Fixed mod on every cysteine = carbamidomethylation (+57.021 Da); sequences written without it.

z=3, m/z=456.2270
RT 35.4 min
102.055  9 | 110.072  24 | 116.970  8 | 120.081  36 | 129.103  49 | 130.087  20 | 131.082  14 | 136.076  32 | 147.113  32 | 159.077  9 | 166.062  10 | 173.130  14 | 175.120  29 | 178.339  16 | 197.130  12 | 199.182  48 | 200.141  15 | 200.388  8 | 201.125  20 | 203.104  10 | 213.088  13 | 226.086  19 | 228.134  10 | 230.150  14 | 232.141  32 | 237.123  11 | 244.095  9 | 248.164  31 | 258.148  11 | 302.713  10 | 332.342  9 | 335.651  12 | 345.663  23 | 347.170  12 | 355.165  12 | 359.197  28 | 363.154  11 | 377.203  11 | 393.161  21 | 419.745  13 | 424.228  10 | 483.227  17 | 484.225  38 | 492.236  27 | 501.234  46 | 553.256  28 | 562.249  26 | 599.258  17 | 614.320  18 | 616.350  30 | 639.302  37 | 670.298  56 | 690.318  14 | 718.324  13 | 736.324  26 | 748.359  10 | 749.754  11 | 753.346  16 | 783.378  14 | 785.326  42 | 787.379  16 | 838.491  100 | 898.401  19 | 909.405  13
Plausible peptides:
  KENELNFDETK (very high, 99%)
Mods: none; Elemental formula: C58H91N15O23; Monoisotopic mass: 1365.6412 Da; Error: +13.1 ppm; Share of listed intensity explained: 32%; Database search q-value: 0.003; Observed mass: 1365.659 Da; Stretches of unproven order: K1-E2, N3-E4
Labelled peaks:
147.11,y1
248.16,y2
377.20,y3
492.24,y4
639.30,y5
753.35,y6
258.15,b2
501.23,b4
614.32,b5
129.10,y1-H2O
130.09,y1-NH3
359.20,y3-H2O
736.32,y6-NH3
355.17,b3-NH3
483.23,b4-H2O
230.15,a2
102.06,immonium E
120.08,immonium F

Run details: The peptides result from digestion with trypsin. Precursors were fragmented using HCD; instrument: Orbitrap Fusion Lumos.